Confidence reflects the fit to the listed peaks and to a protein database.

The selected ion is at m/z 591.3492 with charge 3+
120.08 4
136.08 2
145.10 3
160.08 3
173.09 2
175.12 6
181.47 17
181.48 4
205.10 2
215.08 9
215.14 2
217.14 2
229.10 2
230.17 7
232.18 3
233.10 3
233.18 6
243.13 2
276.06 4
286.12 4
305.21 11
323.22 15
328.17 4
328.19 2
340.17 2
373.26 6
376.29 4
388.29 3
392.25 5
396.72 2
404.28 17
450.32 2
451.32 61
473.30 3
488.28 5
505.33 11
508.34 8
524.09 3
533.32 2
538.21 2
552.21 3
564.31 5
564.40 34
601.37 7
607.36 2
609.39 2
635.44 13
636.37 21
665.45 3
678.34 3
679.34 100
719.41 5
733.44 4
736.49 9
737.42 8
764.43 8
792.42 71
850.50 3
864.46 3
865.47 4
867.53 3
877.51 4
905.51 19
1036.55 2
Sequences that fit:
1. [TMTpro]-VC[Carbamidomethyl]DLIMTAIK[TMTpro] (0.99)
Modifications: a TMTpro tag on the N-terminus, carbamidomethylation on C2 and a TMTpro tag on K10 | Backbone bonds with an ion: 9 of 9 | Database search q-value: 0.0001 | Measured neutral mass: 1771.026 Da | Stretches of unproven order: none
Peak annotations: 679.34 [b3], 792.42 [b4], 451.32 [y1], 564.40 [y2], 905.51 [b5], 404.28 [b1], 635.44 [y3], 305.21 [intact tag], 215.08 [int. MT-H2O], 736.49 [y4], 764.43 [a4], 564.31 [b2], 276.06 [int. C[Carbamidomethyl]D], 877.51 [a5], 376.29 [a1], 867.53 [y5], 850.50 [y5-NH3], 145.10 [int. TA-CO], 233.10 [int. MT], 173.09 [int. TA], 205.10 [int. MT-CO], 1036.55 [b6]

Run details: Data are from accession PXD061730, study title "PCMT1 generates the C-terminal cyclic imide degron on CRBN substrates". The study's record names Homo sapiens and Mus musculus. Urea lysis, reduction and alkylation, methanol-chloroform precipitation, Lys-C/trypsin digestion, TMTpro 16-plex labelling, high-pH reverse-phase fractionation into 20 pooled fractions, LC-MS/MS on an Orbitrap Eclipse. Conditions of this sample: run type: fraction series; material: hippocampus; tmt channels: wild type and Crbn knockout mice (4 each); fraction: 7. The digesting enzyme was trypsin. Acquisition details: instrument Orbitrap Eclipse, fragmentation HCD.